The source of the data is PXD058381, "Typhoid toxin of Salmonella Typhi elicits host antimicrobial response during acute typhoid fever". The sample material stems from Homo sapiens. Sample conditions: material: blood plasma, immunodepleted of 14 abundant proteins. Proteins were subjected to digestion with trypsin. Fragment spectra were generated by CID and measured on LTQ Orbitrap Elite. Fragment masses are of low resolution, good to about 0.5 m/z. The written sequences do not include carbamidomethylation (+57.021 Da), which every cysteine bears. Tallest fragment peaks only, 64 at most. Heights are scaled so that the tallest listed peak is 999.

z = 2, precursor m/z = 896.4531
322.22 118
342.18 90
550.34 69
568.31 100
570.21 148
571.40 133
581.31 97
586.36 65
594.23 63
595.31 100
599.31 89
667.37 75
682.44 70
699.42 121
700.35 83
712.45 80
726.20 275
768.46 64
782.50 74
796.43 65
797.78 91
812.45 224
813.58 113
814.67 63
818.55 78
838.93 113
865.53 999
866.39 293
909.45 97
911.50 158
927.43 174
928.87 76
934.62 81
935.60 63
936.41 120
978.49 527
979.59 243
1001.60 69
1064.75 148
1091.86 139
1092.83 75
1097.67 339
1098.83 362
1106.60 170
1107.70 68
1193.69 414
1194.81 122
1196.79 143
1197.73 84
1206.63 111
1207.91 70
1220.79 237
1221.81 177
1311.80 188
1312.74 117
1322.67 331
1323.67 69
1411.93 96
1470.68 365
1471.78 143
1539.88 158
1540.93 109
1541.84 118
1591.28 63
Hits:
- [+27.9949]-EALKESQLPTVMDFR (confidence 80%)
- something unlisted (confidence 20%)
Measured neutral mass: 1790.892 Da
Peak labels:
y2 322.22
b3 342.18
y4-18 550.34
y4 568.31
b5-18 581.31
b5 599.31
y5 667.37
y12(2+) 726.20
y6 768.46
y13(2+) 782.50
b7-18 796.43
y7 865.53
y7 isotope 866.39
b8-18 909.45
b8 927.43
y8 978.49
y8 isotope 979.59
y9 1106.60
y10 1193.69
y10 isotope 1194.81
b11-18 1206.63
y11 1322.67
y11 isotope 1323.67
b13 1470.68
b13 isotope 1471.78